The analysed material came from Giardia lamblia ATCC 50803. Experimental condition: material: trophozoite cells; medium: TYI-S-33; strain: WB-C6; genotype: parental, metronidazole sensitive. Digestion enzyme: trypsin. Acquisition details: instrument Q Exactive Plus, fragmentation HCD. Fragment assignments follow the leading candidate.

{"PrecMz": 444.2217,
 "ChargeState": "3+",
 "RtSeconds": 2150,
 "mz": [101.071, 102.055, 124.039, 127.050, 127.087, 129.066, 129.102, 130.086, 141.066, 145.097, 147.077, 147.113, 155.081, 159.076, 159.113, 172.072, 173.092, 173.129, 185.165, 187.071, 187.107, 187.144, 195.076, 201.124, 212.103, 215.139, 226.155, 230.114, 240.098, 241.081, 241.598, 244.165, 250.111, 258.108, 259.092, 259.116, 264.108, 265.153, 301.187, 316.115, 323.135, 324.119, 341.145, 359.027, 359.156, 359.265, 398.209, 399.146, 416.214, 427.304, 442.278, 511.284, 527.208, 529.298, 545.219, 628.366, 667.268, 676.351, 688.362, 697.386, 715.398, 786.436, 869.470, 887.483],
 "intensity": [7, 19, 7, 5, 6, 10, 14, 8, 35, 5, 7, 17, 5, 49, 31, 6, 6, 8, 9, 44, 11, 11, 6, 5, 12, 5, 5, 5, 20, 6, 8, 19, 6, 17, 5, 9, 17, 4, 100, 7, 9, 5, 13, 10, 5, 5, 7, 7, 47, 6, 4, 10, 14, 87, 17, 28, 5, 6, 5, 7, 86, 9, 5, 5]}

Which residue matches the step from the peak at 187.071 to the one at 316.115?
Delta = 129.044; match: glutamate (E) (residue mass 129.043).

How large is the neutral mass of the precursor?
Multiplying (m/z − 1.00728) by 3 gives a neutral mass of 1329.643 Da.

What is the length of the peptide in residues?
13 residues.

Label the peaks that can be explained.
y1 at 147.113; y2 at 244.165; y3 at 301.187; y4 at 416.214; y5 at 529.298; y5 2+ at 265.153; y6 at 628.366; y7 at 715.398; y8 at 786.436; y9 at 887.483; b2 at 187.071; b3 at 316.115; b5 at 545.219; y1-H2O at 129.102; y1-NH3 at 130.086; y2-H2O at 226.155; y5-H2O at 511.284; y7-H2O at 697.386; y9-H2O at 869.470; b5-H2O at 527.208; a2 at 159.076; int GP-CO at 127.087; int TA-CO at 145.097; int GP at 155.081; int SV-CO at 159.113; int TA at 173.092; int SV at 187.107; int QT-H2O at 212.103; int QT at 230.114; int EQ-H2O at 240.098; int EE-H2O at 241.081; int EQ at 258.108; int EE at 259.092; int EQT-H2O at 341.145; int EQT at 359.156; immonium Q at 101.071; immonium E at 102.055

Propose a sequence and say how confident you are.
GEEQTASVIDGPK (secure, 99%)

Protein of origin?
ornithine carbamoyltransferase (GL50803_0010311, E2RTT6, Giardia intestinalis), residues 287 to 299.